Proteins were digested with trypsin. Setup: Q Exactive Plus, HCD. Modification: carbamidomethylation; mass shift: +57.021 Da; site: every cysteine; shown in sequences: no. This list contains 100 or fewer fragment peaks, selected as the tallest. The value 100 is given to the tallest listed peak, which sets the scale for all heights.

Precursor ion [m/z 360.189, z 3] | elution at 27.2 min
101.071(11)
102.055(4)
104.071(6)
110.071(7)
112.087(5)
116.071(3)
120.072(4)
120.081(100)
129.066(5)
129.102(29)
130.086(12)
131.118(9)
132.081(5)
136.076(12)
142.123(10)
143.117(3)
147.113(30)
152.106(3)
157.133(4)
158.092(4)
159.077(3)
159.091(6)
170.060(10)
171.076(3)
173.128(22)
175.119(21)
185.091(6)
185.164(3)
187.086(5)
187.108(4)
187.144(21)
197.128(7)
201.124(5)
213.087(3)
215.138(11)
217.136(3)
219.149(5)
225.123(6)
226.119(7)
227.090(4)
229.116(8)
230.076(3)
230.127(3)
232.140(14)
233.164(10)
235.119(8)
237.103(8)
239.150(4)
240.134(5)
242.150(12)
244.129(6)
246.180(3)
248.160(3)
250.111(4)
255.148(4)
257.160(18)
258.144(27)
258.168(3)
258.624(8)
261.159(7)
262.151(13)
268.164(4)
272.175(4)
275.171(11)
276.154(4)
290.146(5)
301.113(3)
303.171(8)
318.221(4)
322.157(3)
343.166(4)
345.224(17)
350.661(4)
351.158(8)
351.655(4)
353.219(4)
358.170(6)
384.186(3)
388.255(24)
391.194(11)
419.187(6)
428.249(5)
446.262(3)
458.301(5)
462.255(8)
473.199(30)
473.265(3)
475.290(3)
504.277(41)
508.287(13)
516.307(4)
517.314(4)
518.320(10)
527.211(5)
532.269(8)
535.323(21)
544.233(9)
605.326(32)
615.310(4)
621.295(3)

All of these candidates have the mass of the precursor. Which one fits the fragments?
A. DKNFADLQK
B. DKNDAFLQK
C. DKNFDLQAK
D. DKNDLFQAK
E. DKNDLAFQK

B
The number of matched b and y ions is 5 for A, 10 for B, 3 for C, 5 for D and 6 for E.

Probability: 99%
Peak annotations:
147.113 y1
275.171 y2
388.255 y3
535.323 y4
268.164 y4 2+
244.129 b2
358.170 b3
473.199 b4
237.103 b4 2+
544.233 b5
129.102 y1-H2O
130.086 y1-NH3
257.160 y2-H2O
258.144 y2-NH3
517.314 y4-H2O
473.265 y8-H2O 2+
226.119 b2-H2O
171.076 b3-NH3 2+
527.211 b5-NH3
301.113 internal-NDA
101.071 immonium Q
120.081 immonium F